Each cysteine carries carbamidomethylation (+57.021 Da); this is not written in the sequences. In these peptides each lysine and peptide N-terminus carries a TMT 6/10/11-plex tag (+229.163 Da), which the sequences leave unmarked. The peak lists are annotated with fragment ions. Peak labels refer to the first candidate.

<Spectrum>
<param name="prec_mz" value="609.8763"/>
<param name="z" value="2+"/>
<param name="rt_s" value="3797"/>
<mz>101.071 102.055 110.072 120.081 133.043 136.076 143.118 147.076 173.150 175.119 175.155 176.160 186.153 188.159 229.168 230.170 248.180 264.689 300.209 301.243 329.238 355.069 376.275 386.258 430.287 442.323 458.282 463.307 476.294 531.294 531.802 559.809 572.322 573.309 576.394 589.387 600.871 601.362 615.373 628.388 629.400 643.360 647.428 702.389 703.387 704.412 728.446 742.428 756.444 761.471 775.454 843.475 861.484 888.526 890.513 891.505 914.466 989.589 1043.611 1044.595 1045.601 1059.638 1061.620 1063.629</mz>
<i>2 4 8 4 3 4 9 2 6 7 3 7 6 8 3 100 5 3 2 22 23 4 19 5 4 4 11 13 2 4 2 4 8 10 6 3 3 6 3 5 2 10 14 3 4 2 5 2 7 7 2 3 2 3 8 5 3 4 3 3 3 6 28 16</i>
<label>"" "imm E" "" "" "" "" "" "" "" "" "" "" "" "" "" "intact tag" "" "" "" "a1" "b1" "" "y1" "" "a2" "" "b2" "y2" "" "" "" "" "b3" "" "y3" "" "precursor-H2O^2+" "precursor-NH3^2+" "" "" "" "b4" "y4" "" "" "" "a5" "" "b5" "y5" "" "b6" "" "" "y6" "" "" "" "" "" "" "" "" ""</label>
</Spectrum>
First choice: VENALSK (99%)
Mods: only the fixed ones | Monoisotopic mass: 1217.7385 Da | Matched intensity: 55% | Bond coverage: 6 of 6 | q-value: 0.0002 | Measured neutral mass: 1217.738 Da | Stretches of unproven order: none

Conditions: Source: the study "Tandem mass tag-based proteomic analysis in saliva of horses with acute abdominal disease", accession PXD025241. The biological source of the sample is Equus caballus. Experimental condition: material: saliva; mixed conditions: acute abdominal disease and healthy horses with pooled internal standard. The digesting enzyme was trypsin. The data come from Q Exactive Plus.